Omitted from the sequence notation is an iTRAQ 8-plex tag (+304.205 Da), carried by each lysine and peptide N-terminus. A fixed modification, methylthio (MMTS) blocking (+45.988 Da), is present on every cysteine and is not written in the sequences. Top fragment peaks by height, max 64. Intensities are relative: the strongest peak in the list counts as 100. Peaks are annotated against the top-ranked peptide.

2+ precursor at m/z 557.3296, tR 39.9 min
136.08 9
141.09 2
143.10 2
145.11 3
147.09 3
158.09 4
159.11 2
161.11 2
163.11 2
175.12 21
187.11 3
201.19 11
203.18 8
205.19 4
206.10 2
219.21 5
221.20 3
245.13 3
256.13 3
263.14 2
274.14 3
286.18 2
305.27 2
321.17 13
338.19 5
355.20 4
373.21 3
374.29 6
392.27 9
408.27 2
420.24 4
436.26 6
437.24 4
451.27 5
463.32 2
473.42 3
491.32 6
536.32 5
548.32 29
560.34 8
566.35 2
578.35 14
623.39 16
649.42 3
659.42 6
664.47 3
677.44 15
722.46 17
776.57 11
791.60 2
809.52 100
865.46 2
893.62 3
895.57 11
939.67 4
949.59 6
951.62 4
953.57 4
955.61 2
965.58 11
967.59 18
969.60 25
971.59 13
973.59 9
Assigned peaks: 175.12 = y1, 338.19 = y2, 437.24 = y3, 536.32 = y4, 623.39 = y5, 722.46 = y6, 392.27 = b1, 491.32 = b2, 578.35 = b3, 677.44 = b4, 776.57 = b5, 939.67 = b6, 158.09 = y1-NH3, 321.17 = y2-NH3, 420.24 = y3-NH3, 473.42 = b2-H2O, 560.34 = b3-H2O, 659.42 = b4-H2O, 463.32 = a2, 649.42 = a4, 548.32 = precursor-H2O(2+), 136.08 = Y immonium
Sequence: SVSVVYR [0.99]
Molecular formula: C43[13C]7H84N13[15N]O14; Calculated mass: 1112.6497 Da; Mass error: -4.5 ppm; Explained intensity: 40%; Observed mass: 1112.645 Da; Order not fixed by the main ion series: none

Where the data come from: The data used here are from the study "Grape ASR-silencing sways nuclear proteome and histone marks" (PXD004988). The sample was taken from Vitis vinifera. Recorded for this sample: strain: 41B embryogenic cell line; material: nuclei of embryogenic suspension cells; medium: half-strength MS medium with glycerol, maltose and naphthoxyacetic acid; extract: NaCl fraction (nucleosolic proteins); itraq mix: wild type (4 channels) and VvMSA-RNAi (4 channels). The protease here was trypsin. Analysis was carried out on LTQ Orbitrap Velos. Fragment m/z values are accurate only to about 0.5.